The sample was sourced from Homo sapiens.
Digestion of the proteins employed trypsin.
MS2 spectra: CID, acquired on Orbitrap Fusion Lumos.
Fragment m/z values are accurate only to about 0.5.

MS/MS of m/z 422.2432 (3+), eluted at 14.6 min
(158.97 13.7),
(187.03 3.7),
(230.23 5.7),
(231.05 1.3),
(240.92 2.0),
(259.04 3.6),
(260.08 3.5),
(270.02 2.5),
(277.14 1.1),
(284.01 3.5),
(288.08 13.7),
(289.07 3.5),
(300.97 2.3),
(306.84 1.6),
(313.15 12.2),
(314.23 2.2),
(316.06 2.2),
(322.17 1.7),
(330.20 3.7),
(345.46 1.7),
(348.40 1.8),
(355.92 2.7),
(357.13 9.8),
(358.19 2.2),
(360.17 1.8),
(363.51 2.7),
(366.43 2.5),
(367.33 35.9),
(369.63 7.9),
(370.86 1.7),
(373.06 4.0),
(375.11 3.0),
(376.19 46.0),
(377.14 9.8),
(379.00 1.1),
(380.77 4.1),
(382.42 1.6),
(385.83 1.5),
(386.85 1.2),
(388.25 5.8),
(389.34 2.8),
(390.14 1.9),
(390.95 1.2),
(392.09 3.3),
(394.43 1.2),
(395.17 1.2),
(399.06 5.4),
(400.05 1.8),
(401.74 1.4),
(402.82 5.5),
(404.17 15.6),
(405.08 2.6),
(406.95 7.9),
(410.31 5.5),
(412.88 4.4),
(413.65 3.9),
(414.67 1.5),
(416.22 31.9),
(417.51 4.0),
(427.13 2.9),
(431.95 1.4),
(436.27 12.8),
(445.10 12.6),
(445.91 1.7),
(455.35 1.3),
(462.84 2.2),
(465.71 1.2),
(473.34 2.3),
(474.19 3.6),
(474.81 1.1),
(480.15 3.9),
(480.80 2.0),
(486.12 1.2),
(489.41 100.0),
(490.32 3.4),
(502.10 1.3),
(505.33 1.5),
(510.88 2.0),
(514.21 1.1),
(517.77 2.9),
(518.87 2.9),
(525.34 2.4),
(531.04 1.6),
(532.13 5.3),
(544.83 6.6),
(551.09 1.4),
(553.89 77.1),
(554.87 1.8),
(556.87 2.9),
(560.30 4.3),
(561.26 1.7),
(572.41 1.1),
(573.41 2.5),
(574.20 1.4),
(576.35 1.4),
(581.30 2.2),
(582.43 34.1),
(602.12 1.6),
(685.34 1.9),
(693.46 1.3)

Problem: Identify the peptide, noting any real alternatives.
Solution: TGEEDK(tmt)K(tmt) (confident)

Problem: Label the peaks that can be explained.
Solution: 158.97 [b2+], 288.08 [b3+], 367.33 [y2++], 376.19 [y1+], 377.14 [y1+ isotope], 416.22 [precursor-H2O+++], 436.27 [b6-H2O++], 445.10 [b6++], 489.41 [y4++], 532.13 [b5+], 553.89 [y5++], 582.43 [y6++]

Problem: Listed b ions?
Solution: b2, b3, b5 and b6.

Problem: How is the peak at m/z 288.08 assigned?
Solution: m/z 288.08, ion b3+, the first 3 residues (TGE), charge 1+.

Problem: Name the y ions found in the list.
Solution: y1, y2, y4, y5 and y6.

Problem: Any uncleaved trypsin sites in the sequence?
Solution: 1 in total, after K6.